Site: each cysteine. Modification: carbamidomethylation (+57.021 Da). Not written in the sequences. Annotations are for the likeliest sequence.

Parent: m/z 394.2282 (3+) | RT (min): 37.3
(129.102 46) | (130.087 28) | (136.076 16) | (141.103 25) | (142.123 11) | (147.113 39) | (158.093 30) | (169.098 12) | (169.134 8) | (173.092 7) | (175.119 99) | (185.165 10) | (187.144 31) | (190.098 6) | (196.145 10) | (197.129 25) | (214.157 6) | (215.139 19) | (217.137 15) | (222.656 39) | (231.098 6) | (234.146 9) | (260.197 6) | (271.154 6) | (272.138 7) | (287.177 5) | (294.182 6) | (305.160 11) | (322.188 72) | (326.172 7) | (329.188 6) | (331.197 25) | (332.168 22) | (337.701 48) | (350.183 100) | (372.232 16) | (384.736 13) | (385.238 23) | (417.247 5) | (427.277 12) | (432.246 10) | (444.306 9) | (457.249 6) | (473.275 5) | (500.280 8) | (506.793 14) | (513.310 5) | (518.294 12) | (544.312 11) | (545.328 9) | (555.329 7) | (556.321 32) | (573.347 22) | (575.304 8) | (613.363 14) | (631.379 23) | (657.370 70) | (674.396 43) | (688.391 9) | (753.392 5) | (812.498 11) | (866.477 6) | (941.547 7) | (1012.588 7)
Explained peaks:
y1 147.113
y2 260.197
y7 812.498
y8 941.547
y9 1012.588
y9(2+) 506.793
y10(2+) 555.329
b2 169.098
y1-18 129.102
y1-17 130.087
a2 141.103
Assignment: APAEAERPVLK [90%]
Modified residues: none
Elemental formula: C52H89N15O16
Calculated monoisotopic mass: 1179.6612 Da
Error: +1.4 ppm
Intensity explained: 16%
Order taken from the database: A5-V9

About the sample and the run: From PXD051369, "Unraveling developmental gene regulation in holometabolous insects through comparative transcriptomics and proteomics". The biological source of the sample is Bombyx mori. Conditions of this sample: material: whole animal; time: egg, freshly laid (white); stage: egg. The peptides come from proteins digested with trypsin. The instrument in this experiment was Orbitrap Exploris 480; ions were fragmented by HCD.